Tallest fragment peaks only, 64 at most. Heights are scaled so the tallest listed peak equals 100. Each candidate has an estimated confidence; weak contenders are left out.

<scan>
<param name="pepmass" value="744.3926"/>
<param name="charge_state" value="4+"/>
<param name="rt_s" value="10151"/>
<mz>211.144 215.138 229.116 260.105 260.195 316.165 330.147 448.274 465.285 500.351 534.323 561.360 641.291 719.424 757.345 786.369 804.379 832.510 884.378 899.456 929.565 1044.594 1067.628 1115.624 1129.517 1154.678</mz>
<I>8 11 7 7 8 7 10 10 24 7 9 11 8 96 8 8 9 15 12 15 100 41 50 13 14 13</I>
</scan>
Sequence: GFAQALDTIPMTLAENSGLDPIGTLSTLK (fairly confident, 90%)
Elemental formula: C131H216N32O44S | Theoretical neutral mass: 2973.5369 Da | Mass error: +1.5 ppm | Share of listed intensity explained: 71% | Cleavages seen: 8 of 28 | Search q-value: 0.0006 | From protein: T-complex protein 1 subunit epsilon (CCT5, P40413) | Residues: 471-499 | Species: Saccharomyces cerevisiae | Precursor neutral mass: 2973.541 Da
Ions assigned: IP internal 211.144, TI internal 215.138, LD internal 229.116, y2 260.195, PMT internal 330.147, y4 448.274, y9²⁺ 465.285, y5 561.360, y7 719.424, b8-H2O 786.369, b8 804.379, y8 832.510, b9-H2O 899.456, y9 929.565, y10 1044.594

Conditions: The sample was sourced from Saccharomyces cerevisiae. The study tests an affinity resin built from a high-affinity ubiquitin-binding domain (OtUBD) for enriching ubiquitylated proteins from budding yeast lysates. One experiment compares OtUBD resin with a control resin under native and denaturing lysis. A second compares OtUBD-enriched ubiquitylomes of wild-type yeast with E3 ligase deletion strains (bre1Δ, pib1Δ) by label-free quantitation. The sample: material: whole cell lysate, affinity pulldown eluate; medium: YPD; time: mid-exponential phase. Digestion: trypsin. Data were collected on Q Exactive.